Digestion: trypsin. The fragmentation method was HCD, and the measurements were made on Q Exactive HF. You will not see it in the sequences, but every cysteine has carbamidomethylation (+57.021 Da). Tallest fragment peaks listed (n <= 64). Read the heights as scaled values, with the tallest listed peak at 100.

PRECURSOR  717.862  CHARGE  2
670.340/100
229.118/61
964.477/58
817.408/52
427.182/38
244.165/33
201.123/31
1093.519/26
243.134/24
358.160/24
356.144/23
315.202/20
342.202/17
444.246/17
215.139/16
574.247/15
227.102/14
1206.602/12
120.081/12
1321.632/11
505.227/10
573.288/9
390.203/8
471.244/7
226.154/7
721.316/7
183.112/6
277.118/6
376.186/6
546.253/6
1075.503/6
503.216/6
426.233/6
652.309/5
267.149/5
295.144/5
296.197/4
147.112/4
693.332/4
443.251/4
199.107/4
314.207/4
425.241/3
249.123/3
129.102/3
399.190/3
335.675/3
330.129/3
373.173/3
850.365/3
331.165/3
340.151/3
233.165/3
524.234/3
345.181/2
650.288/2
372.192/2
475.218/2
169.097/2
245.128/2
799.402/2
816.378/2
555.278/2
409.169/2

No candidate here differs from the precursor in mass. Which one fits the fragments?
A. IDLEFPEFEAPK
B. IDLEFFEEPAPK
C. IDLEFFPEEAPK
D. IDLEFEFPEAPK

IDLEFFPEEAPK, choice C.

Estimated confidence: confident
Assignments: y6 (670.34); b2 (229.12); y8 (964.48); y7 (817.41); internal-PEEA (427.18); y2 (244.17); a2 (201.12); y9 (1093.52); internal-LE (243.13); internal-DLE (358.16); internal-PEE (356.14); y3 (315.20); b3 (342.20); y4 (444.25); internal-LE-CO (215.14); internal-PE (227.10); y10 (1206.60); imm(F) (120.08); y11 (1321.63); internal-DLEF (505.23); y5 (573.29); internal-LEF (390.20); b4 (471.24); y2-H2O (226.15); internal-EF (277.12); y9-H2O (1075.50); internal-FPEE (503.22); y4-H2O (426.23); y11-H2O^2 (652.31); internal-FF-CO (267.15); internal-FF (295.14); y1 (147.11); a4 (443.25); internal-PE-CO (199.11); a3 (314.21); internal-EF-CO (249.12); y1-H2O (129.10); y6^2 (335.68); internal-EEA (330.13); internal-DLE-H2O (340.15); internal-PEEAP (524.23); internal-LEF-H2O (372.19); internal-AP (169.10); internal-FP (245.13); y7-H2O (799.40); y5-H2O (555.28)